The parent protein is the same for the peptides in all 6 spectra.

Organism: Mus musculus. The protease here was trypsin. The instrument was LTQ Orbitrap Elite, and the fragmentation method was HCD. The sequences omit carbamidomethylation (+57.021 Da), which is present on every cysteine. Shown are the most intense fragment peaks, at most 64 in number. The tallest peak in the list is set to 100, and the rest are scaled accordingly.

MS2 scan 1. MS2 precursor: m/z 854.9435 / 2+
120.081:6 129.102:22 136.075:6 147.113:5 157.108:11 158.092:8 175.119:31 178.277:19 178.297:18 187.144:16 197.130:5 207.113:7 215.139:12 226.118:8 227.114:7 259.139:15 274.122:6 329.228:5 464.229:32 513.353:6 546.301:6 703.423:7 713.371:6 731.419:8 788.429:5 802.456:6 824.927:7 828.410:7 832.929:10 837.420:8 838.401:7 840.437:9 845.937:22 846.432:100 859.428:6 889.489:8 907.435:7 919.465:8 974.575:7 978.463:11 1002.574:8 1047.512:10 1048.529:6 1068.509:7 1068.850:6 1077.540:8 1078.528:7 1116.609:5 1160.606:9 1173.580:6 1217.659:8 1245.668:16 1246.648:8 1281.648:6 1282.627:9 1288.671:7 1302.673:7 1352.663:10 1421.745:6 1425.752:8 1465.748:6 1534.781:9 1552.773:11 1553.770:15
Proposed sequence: RSIAGFVASINEGMTR
Match confidence: 99%
Next best: none found
Explained peaks:
  120.08 immonium F
  157.11 y1-H2O+
  158.09 y1-NH3+
  175.12 y1+
  227.11 b2-NH3+
  259.14 y2-NH3+
  329.23 a3+
  464.23 y4+
  703.42 a7+
  731.42 b7+
  802.46 b8+
  845.94 precursor-H2O++
  846.43 precursor-NH3++
  889.49 b9+
  907.44 y8+
  974.58 a10+
  978.46 y9+
  1002.57 b10+
  1077.54 y10+
  1116.61 b11+
  1217.66 a12+
  1245.67 b12+
  1281.65 y12+
  1302.67 b13+
  1352.66 y13+
  1465.75 y14+
  1534.78 b15+
  1552.77 y15+
  1553.77 y15+ isotope

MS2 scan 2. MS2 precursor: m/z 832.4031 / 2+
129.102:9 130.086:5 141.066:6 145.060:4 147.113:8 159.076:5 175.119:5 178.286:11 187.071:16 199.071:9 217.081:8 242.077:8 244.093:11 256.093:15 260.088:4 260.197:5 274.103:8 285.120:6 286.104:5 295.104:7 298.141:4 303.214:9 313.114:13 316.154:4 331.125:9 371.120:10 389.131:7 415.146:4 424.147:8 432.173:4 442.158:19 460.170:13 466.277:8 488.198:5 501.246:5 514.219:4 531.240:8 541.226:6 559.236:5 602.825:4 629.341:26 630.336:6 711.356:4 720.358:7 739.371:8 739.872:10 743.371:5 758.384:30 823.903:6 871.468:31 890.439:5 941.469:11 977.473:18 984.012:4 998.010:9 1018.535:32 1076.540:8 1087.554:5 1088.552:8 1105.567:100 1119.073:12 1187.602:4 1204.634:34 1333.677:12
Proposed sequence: ADGSEVSFLEYYRK
Match confidence: 99%
Next best: none found
Explained peaks:
  129.10 y1-H2O+
  130.09 y1-NH3+
  145.06 internal GS
  147.11 y1+
  159.08 a2+
  187.07 b2+
  199.07 internal SE-H2O
  217.08 internal SE
  242.08 internal DGS-H2O
  244.09 b3+
  256.09 internal GSE-H2O
  260.09 internal DGS
  274.10 internal GSE
  303.21 y2+
  313.11 b4-H2O+
  331.13 b4+
  389.13 internal DGSE
  432.17 a5+
  442.16 b5-H2O+
  460.17 b5+
  466.28 y3+
  531.24 a6+
  541.23 b6-H2O+
  559.24 b6+
  602.83 y9++
  629.34 y4+
  739.37 y12++
  739.87 y12++ isotope
  758.38 y5+
  871.47 y6+
  1018.54 y7+
  1087.55 y8-H2O+
  1105.57 y8+
  1187.60 y9-NH3+
  1204.63 y9+
  1333.68 y10+

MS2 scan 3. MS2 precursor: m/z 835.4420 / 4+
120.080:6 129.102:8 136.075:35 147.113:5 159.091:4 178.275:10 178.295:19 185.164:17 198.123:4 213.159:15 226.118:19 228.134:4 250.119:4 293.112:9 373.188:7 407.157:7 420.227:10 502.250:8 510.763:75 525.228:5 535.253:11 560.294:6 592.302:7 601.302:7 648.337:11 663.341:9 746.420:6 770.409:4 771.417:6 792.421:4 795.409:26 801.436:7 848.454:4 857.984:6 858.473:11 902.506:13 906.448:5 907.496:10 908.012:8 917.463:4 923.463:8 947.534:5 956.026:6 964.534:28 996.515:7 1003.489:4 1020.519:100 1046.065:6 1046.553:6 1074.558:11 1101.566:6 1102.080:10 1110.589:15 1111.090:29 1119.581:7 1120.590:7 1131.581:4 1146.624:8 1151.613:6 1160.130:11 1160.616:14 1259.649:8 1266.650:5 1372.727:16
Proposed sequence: VIVYRDGVGDGQLKTLVNYEVPQFLDCLK
Match confidence: 99%
Next best: none found
Explained peaks:
  120.08 immonium F
  129.10 y1-H2O+
  136.08 immonium Y
  147.11 y1+
  185.16 a2+
  198.12 internal PQ-CO
  213.16 b2+
  226.12 internal PQ
  293.11 internal YE
  373.19 internal PQF
  407.16 internal NYE
  420.23 y3+
  502.25 y8-NH3++
  510.76 y8++
  535.25 y4+
  560.29 y9++
  601.30 internal PQFLD
  648.34 y5+
  746.42 b6+
  792.42 b15-H2O++
  795.41 y6+
  801.44 b15++
  857.98 b16++
  902.51 b8+
  906.45 y7-NH3+
  923.46 y7+
  956.03 b18-NH3++
  964.53 b18++
  1003.49 y8-NH3+
  1020.52 y8+
  1046.07 b19++
  1074.56 b10+
  1101.57 y9-H2O+
  1102.08 b20-NH3++
  1110.59 b20++
  1111.09 b20++ isotope
  1119.58 y9+
  1120.59 y9+ isotope
  1131.58 b11+
  1151.61 b21-NH3++
  1160.13 b21++
  1259.65 b12+
  1372.73 b13+

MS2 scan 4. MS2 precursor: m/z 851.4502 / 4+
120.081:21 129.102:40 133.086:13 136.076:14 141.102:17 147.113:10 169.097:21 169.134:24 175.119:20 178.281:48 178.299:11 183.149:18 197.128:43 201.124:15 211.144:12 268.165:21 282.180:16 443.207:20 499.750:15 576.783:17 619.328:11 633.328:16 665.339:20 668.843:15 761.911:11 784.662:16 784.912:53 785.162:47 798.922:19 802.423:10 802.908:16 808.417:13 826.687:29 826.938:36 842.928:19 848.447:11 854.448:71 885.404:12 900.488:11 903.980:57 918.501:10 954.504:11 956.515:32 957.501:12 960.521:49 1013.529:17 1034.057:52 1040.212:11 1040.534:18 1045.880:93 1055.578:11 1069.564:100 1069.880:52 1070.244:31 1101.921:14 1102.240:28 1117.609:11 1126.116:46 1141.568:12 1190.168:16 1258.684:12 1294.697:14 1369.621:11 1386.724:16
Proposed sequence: VPAPCQYAHKLAFLVGQSIHREPNLSLSNR
Match confidence: 99%
Next best: none found
Explained peaks:
  120.08 immonium F
  136.08 immonium Y
  141.10 internal PA-CO
  169.10 internal PA
  169.13 a2+
  175.12 y1+
  197.13 b2+
  201.12 internal SI
  268.17 b3+
  576.78 b10++
  633.33 b11++
  668.84 b12++
  761.91 y13++
  784.66 y27++++
  784.91 y27++++ isotope
  785.16 y27++++ 2nd isotope
  798.92 b14++
  802.42 y28++++
  826.69 y29++++
  826.94 y29++++ isotope
  848.45 b15++
  854.45 y15++
  900.49 y8+
  903.98 y16++
  960.52 y17++
  1013.53 y26+++
  1034.06 y18++
  1045.88 y27+++
  1069.56 y19++
  1101.92 y29+++
  1117.61 y20-NH3++
  1126.12 y20++
  1190.17 y21++
  1258.68 y22++

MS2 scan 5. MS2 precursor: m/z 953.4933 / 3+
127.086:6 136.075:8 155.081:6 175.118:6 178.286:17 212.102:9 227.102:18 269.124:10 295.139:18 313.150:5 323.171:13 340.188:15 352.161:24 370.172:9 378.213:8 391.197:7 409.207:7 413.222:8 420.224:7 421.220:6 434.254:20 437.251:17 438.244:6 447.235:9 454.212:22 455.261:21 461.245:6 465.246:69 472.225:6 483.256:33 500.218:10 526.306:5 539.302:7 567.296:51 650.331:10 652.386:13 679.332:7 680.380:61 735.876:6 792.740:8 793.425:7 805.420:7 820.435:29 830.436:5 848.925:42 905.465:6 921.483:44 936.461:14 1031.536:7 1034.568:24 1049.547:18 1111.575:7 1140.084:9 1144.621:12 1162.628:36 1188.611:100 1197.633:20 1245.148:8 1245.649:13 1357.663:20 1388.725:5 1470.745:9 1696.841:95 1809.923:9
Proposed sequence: GPGGTLPGPAMLIPELCYLTGLTDKMR
Match confidence: 98%
Next best: none found
Explained peaks:
  127.09 a2+
  136.08 immonium Y
  155.08 b2+
  175.12 y1+
  212.10 b3+
  227.10 internal PE
  269.12 b4+
  313.15 internal PGGT
  323.17 internal PGPA
  340.19 internal IPE
  352.16 b5-H2O+
  370.17 b5+
  413.22 internal PAML
  434.25 y3+
  454.21 internal PGPAM
  455.26 a6+
  461.25 y8++
  465.25 b6-H2O+
  483.26 b6+
  500.22 internal PELC
  526.31 internal PAMLI
  567.30 internal PGPAML
  650.33 y5+
  679.33 y11++
  735.88 y12++
  805.42 b10+
  820.44 y7+
  848.93 y14++
  905.47 y15++
  921.48 y8+
  936.46 b11+
  1031.54 b12-H2O+
  1034.57 y9+
  1049.55 b12+
  1111.58 y19++
  1140.08 y20++
  1144.62 b13-H2O+
  1162.63 b13+
  1188.61 y21++
  1197.63 y10+
  1245.15 y22++
  1245.65 y22++ isotope
  1357.66 y11+
  1388.73 b15+
  1470.75 y12+
  1696.84 y14+
  1809.92 y15+

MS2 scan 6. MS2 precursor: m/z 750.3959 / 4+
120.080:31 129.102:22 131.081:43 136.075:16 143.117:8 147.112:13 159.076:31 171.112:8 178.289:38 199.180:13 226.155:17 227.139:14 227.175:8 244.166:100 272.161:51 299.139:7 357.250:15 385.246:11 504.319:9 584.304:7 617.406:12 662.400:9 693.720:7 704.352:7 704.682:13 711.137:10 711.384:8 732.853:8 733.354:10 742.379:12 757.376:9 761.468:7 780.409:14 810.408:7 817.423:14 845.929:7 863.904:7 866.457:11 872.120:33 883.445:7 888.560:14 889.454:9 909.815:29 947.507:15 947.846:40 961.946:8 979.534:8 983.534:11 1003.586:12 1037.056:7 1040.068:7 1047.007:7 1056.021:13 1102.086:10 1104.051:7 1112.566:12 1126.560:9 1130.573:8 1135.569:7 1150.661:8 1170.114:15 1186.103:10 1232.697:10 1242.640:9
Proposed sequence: SALLFQHEDLIGRCHAFDGTILFLPK
Match confidence: 99%
Next best: none found
Explained peaks:
  120.08 immonium F
  129.10 y1-H2O+
  131.08 a2+
  143.12 internal IG-CO
  147.11 y1+
  159.08 b2+
  171.11 internal IG
  199.18 internal LL-CO
  226.16 y2-H2O+
  227.14 y2-NH3+
  227.18 internal LL
  244.17 y2+
  272.16 b3+
  357.25 y3+
  385.25 b4+
  504.32 y4+
  617.41 y5+
  704.35 b18+++
  704.68 b18+++ isotope
  780.41 y20+++
  866.46 y15++
  872.12 y22+++
  888.56 y8+
  889.45 b15++
  909.82 y23+++
  947.51 y24+++
  947.85 y24+++ isotope
  979.53 y17++
  1003.59 y9+
  1037.06 y18++
  1047.01 b18-H2O++
  1056.02 b18++
  1150.66 y10+
  1170.11 y20++

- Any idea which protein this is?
  Piwi-like protein 1 (Piwil1, Q9JMB7).

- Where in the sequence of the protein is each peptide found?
  SALLFQHEDLIGRCHAFDGTILFLPK (148-173), ADGSEVSFLEYYRK (336-349), GPGGTLPGPAMLIPELCYLTGLTDKMR (372-398), RSIAGFVASINEGMTR (643-658), VIVYRDGVGDGQLKTLVNYEVPQFLDCLK (698-726), VPAPCQYAHKLAFLVGQSIHREPNLSLSNR (829-858).

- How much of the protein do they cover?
  16% coverage, from 142 of 862 residues.